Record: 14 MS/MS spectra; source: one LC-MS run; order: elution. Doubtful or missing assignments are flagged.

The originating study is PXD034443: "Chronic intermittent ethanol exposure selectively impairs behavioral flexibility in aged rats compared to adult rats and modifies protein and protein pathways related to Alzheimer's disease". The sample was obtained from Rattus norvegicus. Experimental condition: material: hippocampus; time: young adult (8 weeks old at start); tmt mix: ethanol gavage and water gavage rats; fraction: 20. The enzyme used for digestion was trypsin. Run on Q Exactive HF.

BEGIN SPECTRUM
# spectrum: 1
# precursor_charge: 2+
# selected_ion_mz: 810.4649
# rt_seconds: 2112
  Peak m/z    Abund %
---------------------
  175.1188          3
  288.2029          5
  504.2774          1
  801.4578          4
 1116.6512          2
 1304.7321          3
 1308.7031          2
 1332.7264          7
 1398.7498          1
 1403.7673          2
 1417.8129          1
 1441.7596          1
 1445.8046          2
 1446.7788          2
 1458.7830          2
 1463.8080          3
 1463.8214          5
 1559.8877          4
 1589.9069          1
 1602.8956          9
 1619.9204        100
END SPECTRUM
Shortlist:
1) (tmtpro)-EK(tmtpro)VESELR and a sodium ion in place of a proton (+21.982 Da), position not fixed by the fragments	toss-up
Identified fragments: y1 175.12, y2 288.20, y4 504.28, precursor-H2O 2+ 801.46, b4 1116.65, a6 1304.73, b6 1332.73, a7 1417.81, b7 1445.80, precursor 1619.92

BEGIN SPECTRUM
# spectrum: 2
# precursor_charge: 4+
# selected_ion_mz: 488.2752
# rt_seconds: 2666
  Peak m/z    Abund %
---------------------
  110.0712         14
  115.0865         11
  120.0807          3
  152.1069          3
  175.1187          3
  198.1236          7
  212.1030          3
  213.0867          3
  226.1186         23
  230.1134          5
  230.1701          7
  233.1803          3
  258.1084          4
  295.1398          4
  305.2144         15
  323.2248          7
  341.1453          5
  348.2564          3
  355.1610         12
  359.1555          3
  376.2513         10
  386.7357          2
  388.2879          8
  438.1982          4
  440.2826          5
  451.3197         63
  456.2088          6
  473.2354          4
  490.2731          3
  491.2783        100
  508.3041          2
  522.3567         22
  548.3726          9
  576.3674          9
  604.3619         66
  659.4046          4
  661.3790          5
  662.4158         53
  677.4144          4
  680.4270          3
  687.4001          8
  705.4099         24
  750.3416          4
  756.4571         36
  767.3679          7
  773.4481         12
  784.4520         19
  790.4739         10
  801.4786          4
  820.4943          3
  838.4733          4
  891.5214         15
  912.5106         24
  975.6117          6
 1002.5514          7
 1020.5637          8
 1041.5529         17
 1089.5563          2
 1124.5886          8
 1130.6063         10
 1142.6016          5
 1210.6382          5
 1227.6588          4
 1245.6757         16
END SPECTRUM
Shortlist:
1) (tmtpro)-ADLTPQETQGT(-h2o)AK(tmtpro)	likely
2) (tmtpro)-ADLTPQE(-h2o)TQGTAK(tmtpro)	long shot
3) (tmtpro)-ADLTPQET(-h2o)QGTAK(tmtpro)	long shot
Identified fragments (first sequence): internal PQ-CO 198.12, internal GT(-h2o)A 212.10, internal PQ 226.12, internal TQ 230.11, internal QE 258.11, tag ion 305.21, internal QET-H2O 341.15, a1 348.26, internal PQE 355.16, internal QET 359.16, b1 376.25, y5-H2O 2+ 386.74, y1 451.32, internal TPQE 456.21, b2 491.28, y2 522.36, a3 576.37, b3 604.36, y4 662.42, a4 677.41, b4-H2O 687.40, b4 705.41, y5-NH3 773.45, b5-H2O 784.45, y5 790.47, y6 891.52, b6-H2O 912.51, y7-H2O 1002.55, y7 1020.56, b7-H2O 1041.55, y8-H2O 1130.61, b8-H2O 1142.60, y9-H2O 1227.66, y9 1245.68

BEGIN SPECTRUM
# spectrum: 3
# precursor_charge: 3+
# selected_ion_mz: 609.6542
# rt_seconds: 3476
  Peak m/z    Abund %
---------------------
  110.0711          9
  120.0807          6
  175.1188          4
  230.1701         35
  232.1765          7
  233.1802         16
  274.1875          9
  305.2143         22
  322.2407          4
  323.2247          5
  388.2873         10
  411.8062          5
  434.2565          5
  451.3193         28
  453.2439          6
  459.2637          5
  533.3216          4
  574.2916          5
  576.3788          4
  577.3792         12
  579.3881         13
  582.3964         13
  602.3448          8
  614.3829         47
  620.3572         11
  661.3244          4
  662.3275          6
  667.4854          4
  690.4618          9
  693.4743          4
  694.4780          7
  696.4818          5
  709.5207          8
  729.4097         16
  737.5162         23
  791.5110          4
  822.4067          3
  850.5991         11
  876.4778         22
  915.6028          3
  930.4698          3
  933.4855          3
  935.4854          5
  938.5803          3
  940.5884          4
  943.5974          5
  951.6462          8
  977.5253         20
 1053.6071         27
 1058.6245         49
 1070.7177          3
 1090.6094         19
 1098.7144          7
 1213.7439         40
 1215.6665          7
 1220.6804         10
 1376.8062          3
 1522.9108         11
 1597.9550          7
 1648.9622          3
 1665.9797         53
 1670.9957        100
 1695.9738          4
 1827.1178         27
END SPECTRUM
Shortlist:
1) (tmtpro)-EVSLGC(cam)TLSGQDVR selected as M+2	likely
Identified fragments: y1 175.12, y2 274.19, tag ion 305.21, b1 434.26, b2 533.32, y5 574.29, b3-H2O 602.34, b3 620.36, y6 661.32, y6 iso1 662.33

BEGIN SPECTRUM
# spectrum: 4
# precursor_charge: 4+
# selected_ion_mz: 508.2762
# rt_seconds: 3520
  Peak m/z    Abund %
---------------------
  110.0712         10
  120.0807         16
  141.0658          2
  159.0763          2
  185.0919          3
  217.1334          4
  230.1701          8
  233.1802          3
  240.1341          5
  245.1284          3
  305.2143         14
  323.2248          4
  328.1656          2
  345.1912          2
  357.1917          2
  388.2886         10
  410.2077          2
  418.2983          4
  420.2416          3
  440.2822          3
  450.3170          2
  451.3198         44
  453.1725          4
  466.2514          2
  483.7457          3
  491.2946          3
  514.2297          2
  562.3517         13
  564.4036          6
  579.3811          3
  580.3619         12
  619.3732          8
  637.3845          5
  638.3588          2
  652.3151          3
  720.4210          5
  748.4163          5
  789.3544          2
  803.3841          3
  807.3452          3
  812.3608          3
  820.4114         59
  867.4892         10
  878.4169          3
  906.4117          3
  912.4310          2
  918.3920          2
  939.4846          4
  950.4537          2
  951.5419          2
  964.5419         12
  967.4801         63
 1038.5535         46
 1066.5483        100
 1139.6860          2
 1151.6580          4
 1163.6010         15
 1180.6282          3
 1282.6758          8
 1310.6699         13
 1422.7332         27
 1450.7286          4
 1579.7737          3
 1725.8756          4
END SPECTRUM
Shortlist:
1) (tmtpro)-DREDFVPFT(-h2o)GEK(tmtpro)	very likely
Modifications: a TMTpro tag on the N-terminus, dehydration on T9 and a TMTpro tag on K12
Identified fragments: immonium F 120.08, internal T(-h2o)G 141.07, internal PF-CO 217.13, internal PF 245.13, tag ion 305.21, internal PFT(-h2o) 328.17, b1 420.24, y1 451.32, internal PFT(-h2o)GE 514.23, y2-H2O 562.35, y2 580.36, y3-H2O 619.37, y3 637.38, y4 720.42, b4-NH3 803.38, b4 820.41, y5 867.49, a5 939.48, b5-NH3 950.45, y6 964.54, b5 967.48, a6 1038.55, b6 1066.55, b7 1163.60, a8 1282.68, b8 1310.67, a10 1422.73, b10 1450.73, b11 1579.77

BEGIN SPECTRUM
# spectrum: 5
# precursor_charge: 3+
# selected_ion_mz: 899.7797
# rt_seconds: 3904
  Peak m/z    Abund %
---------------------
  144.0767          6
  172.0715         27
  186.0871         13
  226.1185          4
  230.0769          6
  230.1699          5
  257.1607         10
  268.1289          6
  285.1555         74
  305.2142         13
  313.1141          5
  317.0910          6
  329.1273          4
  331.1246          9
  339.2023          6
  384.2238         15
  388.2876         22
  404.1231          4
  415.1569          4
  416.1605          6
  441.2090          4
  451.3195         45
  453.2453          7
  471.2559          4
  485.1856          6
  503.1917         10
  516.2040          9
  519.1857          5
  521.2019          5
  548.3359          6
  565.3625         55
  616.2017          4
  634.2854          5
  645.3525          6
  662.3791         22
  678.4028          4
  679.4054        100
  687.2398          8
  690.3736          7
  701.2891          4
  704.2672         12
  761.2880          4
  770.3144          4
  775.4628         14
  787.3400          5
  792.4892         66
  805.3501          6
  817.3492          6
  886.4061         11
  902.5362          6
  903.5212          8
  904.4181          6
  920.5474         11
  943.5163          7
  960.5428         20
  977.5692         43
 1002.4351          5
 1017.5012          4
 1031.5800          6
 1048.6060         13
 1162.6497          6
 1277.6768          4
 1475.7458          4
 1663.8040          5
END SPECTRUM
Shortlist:
1) NGLVSSC(cam)SVIGMTNDNAGQLNNK(tmtpro)	near certain
Modifications: carbamidomethylation on C7 and a TMTpro tag on K23
Identified fragments: a2 144.08, b2 172.07, internal NA 186.09, internal ND 230.08, a3 257.16, b3-NH3 268.13, b3 285.16, tag ion 305.21, internal TND-H2O 313.11, internal TND 331.12, b4 384.22, internal NDNA 415.16, y1 451.32, b5-H2O 453.25, b5 471.26, y2-NH3 548.34, y2 565.36, y3-NH3 662.38, y3 679.41, b7-NH3 701.29, y4-NH3 775.46, b8-H2O 787.34, y4 792.49, b8 805.35, b9-H2O 886.41, y5-NH3 903.52, b9 904.42, y5 920.55, y6-NH3 960.54, y6 977.57, b10 1017.50, y7-NH3 1031.58, y7 1048.61, y8 1162.65, y9 1277.68, y11-NH3 1475.75, y13-NH3 1663.80

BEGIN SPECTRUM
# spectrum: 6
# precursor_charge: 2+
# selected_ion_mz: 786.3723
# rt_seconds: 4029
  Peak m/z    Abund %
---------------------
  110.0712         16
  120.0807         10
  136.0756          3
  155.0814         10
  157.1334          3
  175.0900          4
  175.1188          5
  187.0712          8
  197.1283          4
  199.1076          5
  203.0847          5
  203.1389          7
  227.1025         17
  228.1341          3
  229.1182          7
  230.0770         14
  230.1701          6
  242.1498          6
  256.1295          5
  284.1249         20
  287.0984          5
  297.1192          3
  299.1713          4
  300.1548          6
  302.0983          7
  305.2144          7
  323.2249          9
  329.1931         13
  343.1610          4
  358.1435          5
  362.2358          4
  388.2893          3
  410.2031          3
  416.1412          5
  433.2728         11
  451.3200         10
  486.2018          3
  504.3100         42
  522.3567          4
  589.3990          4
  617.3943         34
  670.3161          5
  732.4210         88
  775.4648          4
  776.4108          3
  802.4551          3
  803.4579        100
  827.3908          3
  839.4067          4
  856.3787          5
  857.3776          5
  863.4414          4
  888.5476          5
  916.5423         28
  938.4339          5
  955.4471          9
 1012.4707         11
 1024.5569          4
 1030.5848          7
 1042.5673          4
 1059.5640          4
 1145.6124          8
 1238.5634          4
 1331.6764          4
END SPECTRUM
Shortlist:
1) VAQGQGEGEVGPEMAL	very likely
Modifications: none
Identified fragments: y2 203.14, b3 299.17, b7 670.32, y8-H2O 827.39, b9 856.38, b10 955.45, b11 1012.47, b13 1238.56

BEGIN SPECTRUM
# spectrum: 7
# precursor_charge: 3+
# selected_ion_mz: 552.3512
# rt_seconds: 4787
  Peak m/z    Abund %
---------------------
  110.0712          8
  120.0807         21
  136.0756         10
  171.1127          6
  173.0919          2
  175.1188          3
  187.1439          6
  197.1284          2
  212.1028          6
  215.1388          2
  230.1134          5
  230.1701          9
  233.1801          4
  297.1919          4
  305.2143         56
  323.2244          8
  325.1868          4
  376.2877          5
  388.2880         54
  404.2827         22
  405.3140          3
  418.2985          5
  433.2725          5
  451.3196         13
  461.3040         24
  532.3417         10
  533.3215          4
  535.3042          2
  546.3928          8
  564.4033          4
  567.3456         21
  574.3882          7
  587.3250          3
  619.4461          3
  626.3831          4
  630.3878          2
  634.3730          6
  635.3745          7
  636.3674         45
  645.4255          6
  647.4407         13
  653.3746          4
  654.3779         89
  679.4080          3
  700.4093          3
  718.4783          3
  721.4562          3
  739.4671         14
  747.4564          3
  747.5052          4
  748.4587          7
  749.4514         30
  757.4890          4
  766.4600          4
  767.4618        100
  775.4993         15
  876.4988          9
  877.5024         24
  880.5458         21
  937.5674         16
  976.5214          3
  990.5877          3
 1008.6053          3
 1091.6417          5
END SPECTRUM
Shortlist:
1) (tmtpro)-VYSILGAT(-h2o)LK(tmtpro)	very likely
Modifications: a TMTpro tag on the N-terminus, dehydration on T8 and a TMTpro tag on K10
Identified fragments: immonium Y 136.08, internal LG 171.11, internal T(-h2o)L 197.13, internal GAT(-h2o) 212.10, tag ion 305.21, internal LGAT(-h2o) 325.19, a1 376.29, b1 404.28, y1 451.32, y2-H2O 546.39, y2 564.40, b2 567.35, y9 2+ 626.38, b3-H2O 636.37, y3 647.44, b3 654.38, y4 718.48, a4 739.47, b4-H2O 749.45, y5-H2O 757.49, b4 767.46, y5 775.50, b5 880.55, b6 937.57, b7-H2O 990.59, b7 1008.61, b8 1091.64

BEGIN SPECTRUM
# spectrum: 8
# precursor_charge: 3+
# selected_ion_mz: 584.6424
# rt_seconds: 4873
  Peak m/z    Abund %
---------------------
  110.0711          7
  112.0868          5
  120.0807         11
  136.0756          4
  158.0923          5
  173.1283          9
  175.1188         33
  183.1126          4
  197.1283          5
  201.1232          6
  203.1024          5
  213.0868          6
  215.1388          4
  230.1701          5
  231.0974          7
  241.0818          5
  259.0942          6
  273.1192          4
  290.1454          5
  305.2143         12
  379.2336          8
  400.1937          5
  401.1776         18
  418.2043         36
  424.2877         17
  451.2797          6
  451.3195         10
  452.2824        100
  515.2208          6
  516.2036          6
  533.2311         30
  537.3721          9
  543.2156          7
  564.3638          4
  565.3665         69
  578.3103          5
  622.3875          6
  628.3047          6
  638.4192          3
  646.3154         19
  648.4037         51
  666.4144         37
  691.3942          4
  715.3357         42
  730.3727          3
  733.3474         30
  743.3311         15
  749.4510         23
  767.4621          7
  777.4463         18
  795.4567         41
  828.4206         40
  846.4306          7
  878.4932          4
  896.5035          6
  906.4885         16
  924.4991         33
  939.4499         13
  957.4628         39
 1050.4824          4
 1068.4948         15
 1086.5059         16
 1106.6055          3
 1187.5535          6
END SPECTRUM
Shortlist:
1) (tmtpro)-FLTEELS(-h2o)LDQDR	very likely
Modifications: a TMTpro tag on the N-terminus and dehydration on S7
Identified fragments: immonium R-NH3 112.09, immonium F 120.08, y1-NH3 158.09, y1 175.12, internal LS(-h2o) 183.11, internal LT-H2O 197.13, internal TE-CO 203.10, internal TE-H2O 213.09, internal LT 215.14, internal TE 231.10, internal EE-H2O 241.08, internal EE 259.09, y2-NH3 273.12, y2 290.15, tag ion 305.21, y3-H2O 400.19, y3-NH3 401.18, y3 418.20, a1 424.29, b1 452.28, y4-H2O 515.22, y4-NH3 516.20, y4 533.23, a2 537.37, b2 565.37, y5-H2O 628.30, a3 638.42, y5 646.32, b3-H2O 648.40, b3 666.41, y6 715.34, a4 767.46, b4-H2O 777.45, b4 795.46, y7 828.42, a5 896.50, b5-H2O 906.49, b5 924.50, y8-H2O 939.45, y8 957.46, y9-H2O 1068.49, y9 1086.51, b7 1106.61, y10 1187.55

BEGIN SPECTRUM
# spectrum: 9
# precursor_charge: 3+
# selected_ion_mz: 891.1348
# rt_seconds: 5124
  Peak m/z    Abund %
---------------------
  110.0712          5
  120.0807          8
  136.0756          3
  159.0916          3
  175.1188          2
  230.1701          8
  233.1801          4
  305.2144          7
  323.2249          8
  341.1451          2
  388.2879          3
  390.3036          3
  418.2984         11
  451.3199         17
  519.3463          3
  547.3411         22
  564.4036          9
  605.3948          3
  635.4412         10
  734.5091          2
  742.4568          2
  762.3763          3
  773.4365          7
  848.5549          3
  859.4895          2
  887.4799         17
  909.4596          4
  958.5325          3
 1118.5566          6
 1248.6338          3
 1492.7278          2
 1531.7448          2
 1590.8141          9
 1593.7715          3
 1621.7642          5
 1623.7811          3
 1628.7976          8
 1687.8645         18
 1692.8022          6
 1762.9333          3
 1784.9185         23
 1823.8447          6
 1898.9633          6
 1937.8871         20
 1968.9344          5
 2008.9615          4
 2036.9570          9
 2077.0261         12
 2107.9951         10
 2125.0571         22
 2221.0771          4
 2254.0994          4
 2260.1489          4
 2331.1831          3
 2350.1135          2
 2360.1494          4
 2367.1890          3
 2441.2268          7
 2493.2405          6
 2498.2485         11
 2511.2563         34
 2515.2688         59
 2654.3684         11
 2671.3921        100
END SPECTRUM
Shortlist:
1) (tmtpro)-LEPENPPPYEEAMNVALK(tmtpro) with a sodium ion in place of a proton (+21.982 Da); the site is not settled	very likely
Identified fragments: immonium Y 136.08, tag ion 305.21, internal PEN 341.15, a1 390.30, b1 418.30, y1 451.32, a2 519.35, b2 547.34, y2 564.40, y3 635.44, y4 734.51, b4 773.44, y5 848.55, a5 859.49, b5 887.48, y17-H2O 2+ 1118.56, y11 1590.81, a11 1593.77, b11 1621.76, y12 1687.86, b12 1692.80, y13 1784.92, b13 1823.84, y14 1898.96, b14 1937.89, a15 2008.96, b15 2036.96, b16 2108.00, y16 2125.06, b17 2221.08, y17 2254.10, precursor 2671.39

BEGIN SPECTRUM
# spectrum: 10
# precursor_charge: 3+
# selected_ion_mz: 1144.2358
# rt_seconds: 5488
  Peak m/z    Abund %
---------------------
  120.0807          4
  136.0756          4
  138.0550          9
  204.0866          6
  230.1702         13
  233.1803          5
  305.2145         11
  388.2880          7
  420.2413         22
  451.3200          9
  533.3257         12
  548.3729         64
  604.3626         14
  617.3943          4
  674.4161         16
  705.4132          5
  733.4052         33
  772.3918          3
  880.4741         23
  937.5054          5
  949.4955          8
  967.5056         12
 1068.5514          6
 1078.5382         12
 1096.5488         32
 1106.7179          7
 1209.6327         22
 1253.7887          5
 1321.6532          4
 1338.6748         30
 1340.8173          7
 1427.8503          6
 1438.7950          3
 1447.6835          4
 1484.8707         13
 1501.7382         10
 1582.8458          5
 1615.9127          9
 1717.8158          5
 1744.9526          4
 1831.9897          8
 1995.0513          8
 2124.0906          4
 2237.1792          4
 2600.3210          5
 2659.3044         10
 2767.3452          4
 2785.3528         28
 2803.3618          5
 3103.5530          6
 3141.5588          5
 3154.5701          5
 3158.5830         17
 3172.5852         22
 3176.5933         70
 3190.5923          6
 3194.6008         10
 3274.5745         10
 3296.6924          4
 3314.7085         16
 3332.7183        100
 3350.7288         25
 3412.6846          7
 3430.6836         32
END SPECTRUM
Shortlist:
1) (tmtpro)-DLAEFSELEYSEMGSSFK(tmtpro)GS(ph)PK(tmtpro)	near certain
Modifications: a TMTpro tag on the N-terminus, a TMTpro tag on K18, phosphorylation on S20 and a TMTpro tag on K22
Identified fragments: immonium F 120.08, immonium Y 136.08, tag ion 305.21, b1 420.24, y1 451.32, b2 533.33, y2 548.37, b3 604.36, y3-H3PO4 617.39, y4-H3PO4 674.42, a4 705.41, b4 733.41, y4 772.39, b5 880.47, b6-H2O 949.50, b6 967.51, a7 1068.55, b7-H2O 1078.54, b7 1096.55, y5-H3PO4 1106.72, b8 1209.63, y6-H3PO4 1253.79, b18-NH3 2+ 1321.65, b9 1338.67, y7-H3PO4 1340.82, y8-H3PO4 1427.85, y7 1438.80, y9-H3PO4 1484.87, b10 1501.74, y9 1582.85, y10-H3PO4 1615.91, b12 1717.82, y11-H3PO4 1744.95, y12-H3PO4 1831.99, y13-H3PO4 1995.05, y14-H3PO4 2124.09, y15-H3PO4 2237.18, y18-H3PO4 2600.32, b18 2659.30, b20-H3PO4 2785.35, precursor 3430.68

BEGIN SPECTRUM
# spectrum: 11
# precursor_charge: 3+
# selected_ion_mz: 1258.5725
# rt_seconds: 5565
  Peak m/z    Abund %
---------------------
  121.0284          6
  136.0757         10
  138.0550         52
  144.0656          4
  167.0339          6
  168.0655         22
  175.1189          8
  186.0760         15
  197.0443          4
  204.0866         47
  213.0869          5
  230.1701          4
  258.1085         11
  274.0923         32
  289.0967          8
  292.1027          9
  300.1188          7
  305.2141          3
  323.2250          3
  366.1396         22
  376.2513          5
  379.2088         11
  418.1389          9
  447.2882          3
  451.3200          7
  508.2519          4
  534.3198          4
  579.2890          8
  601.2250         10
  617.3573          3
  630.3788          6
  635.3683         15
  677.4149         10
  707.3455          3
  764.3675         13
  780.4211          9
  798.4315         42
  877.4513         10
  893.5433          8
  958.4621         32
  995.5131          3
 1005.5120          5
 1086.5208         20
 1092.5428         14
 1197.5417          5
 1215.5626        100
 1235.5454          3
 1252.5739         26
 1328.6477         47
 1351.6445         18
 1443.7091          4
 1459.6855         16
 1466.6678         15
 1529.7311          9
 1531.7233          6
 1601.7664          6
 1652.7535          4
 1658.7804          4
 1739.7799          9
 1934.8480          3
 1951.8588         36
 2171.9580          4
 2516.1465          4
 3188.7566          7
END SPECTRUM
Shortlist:
1) (tmtpro)-AASTYC(cam)QELMAAGYPDSWDVC(cam)SQLGQAEGFR selected as M+1	near certain
Modifications: a TMTpro tag on the N-terminus, carbamidomethylation on C6 and carbamidomethylation on C21
Identified fragments: immonium Y 136.08, y1 175.12, internal PD 213.09, internal QE 258.11, internal C(cam)Q 289.10, internal PDS 300.12, tag ion 305.21, b1 376.25, y3 379.21, internal C(cam)QE 418.14, b2 447.29, y4 508.25, b3 534.32, y5 579.29, internal PDSWD 601.23, b4-H2O 617.36, b4 635.37, y6 707.35, y7 764.37, b5-H2O 780.42, b5 798.43, y8 877.45, b6 958.46, y9 1005.51, b7 1086.52, y10 1092.54, b8-H2O 1197.54, b8 1215.56, y11-NH3 1235.55, y11 1252.57, b9 1328.65, y12 1351.64, b10 1459.69, y13 1466.67, b12 1601.77, y14 1652.75, b13 1658.78, y15 1739.78, y17-NH3 1934.85, y17 1951.86, y19 2171.96

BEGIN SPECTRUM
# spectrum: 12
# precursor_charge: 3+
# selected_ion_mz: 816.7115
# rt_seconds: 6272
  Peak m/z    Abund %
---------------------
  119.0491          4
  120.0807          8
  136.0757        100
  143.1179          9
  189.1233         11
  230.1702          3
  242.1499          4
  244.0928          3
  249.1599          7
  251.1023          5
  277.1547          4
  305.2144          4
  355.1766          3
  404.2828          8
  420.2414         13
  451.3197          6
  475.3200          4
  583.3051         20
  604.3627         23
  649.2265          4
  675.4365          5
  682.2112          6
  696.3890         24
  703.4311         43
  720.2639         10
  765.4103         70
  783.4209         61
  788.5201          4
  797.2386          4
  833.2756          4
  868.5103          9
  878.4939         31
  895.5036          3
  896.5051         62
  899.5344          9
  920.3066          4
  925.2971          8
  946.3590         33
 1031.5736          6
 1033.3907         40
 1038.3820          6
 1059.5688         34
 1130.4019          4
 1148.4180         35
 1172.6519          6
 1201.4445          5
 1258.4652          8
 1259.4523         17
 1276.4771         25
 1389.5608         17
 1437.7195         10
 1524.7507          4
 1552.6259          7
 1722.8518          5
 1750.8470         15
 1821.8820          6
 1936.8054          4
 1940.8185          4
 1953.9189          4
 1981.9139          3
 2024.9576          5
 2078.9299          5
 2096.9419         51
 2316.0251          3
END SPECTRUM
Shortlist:
1) (tmtpro)-DYLSLYLQDSPEAC(cam)DYGL + a sodium ion in place of a proton (+21.982 Da) (site open)	very likely
Identified fragments: immonium Y 136.08, y2 189.12, internal LQ 242.15, internal QD 244.09, internal YL-CO 249.16, internal YL 277.15, tag ion 305.21, b1 420.24, b2 583.31, y5 649.23, b3 696.39, y6 720.26, b4-H2O 765.41, b4 783.42, a5 868.51, b5-H2O 878.49, b5 896.51, y8 946.36, a6 1031.57, y9 1033.39, b6 1059.57, y10-H2O 1130.40, y10 1148.42, b7 1172.65, y11-H2O 1258.47, y11-NH3 1259.45, y11 1276.48, y12 1389.56, y13 1552.63, b15-H2O 2078.93, b15 2096.94

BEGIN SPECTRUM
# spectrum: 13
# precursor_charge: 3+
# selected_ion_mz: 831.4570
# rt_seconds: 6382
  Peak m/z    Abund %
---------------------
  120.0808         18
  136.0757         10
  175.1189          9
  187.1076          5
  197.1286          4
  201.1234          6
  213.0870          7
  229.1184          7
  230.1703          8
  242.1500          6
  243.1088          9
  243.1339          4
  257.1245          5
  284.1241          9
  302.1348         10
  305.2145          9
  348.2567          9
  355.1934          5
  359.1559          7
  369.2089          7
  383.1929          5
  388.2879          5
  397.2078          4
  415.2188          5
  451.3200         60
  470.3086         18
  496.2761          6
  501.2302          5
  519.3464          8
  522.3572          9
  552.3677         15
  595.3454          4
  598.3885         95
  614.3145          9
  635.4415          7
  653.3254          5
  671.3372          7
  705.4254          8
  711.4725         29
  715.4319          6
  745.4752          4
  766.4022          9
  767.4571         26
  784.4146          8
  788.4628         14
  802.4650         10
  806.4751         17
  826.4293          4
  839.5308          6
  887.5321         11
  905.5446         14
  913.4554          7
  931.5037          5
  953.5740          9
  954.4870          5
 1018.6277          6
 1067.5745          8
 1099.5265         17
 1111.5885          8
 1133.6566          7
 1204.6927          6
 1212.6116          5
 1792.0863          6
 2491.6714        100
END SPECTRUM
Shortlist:
1) (tmtpro)-TLWTVLDAIDQM(ox)W(ox)LPVVR	likely
Identified fragments: y1 175.12, tag ion 305.21, y4 470.31, b2 519.35, b3 705.43, b4-H2O 788.46, b4 806.48, b5-H2O 887.53, b5 905.54, b6 1018.63, y9-CH4SO 1111.59, b7 1133.66, b8 1204.69

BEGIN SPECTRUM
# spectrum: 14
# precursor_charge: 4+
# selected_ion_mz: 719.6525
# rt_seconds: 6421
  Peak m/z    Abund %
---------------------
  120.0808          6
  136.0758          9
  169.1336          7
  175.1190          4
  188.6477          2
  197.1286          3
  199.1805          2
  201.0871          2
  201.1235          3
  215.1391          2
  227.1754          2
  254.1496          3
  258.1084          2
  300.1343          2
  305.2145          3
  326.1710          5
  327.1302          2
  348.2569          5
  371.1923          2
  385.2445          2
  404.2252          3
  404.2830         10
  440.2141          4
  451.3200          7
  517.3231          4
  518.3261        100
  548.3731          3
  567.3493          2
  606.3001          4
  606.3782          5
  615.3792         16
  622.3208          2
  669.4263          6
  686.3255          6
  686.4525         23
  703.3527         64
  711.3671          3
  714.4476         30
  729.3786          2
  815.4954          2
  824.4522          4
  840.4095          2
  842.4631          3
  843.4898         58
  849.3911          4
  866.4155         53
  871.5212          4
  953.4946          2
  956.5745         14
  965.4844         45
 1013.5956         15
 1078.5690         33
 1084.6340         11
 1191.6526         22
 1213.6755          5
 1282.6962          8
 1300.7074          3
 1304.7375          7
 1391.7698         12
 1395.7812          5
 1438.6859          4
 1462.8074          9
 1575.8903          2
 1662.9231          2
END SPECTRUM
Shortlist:
1) (tmtpro)-VNPVEIGAESLASLLIVYPW(ox)TQR	very likely
Modifications: a TMTpro tag on the N-terminus and oxidation on W20
Identified fragments: immonium Y 136.08, internal PV-CO 169.13, y1 175.12, internal PV 197.13, internal LL-CO 199.18, internal AE 201.09, internal SL 201.12, internal LL 227.18, internal GAE 258.11, internal PW(ox) 300.13, tag ion 305.21, internal PVE 326.17, internal EIGA 371.19, internal LASL 385.24, y3 404.23, b1 404.28, internal NPVE 440.21, b2 518.33, y4 606.30, b3 615.38, y5-NH3 686.33, a4 686.45, y5 703.35, b4 714.45, a5 815.50, b5 843.49, y6-NH3 849.39, y6 866.42, b6 956.57, y7 965.48, b7 1013.60, y8 1078.57, b8 1084.63, y9 1191.65, b9 1213.68, b10-H2O 1282.70, b10 1300.71, y10 1304.74, y11 1391.77, b11-H2O 1395.78, y12 1462.81, y13 1575.89, y14 1662.92